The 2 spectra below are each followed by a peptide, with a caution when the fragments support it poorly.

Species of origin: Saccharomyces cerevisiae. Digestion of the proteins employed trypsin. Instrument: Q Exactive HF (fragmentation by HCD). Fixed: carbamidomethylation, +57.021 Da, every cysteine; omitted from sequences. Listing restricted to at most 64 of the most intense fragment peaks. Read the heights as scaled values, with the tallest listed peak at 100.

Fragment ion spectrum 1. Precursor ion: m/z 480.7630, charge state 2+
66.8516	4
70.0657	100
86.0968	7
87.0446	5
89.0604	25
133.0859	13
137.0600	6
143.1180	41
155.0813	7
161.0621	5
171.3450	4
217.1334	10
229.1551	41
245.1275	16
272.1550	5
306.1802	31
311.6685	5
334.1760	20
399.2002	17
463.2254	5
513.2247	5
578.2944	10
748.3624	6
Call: unknown

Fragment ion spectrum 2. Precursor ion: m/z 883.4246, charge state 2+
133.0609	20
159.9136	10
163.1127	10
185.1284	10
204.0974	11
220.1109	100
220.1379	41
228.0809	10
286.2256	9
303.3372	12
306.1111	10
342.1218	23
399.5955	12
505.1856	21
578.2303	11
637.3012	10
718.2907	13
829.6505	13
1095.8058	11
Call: unknown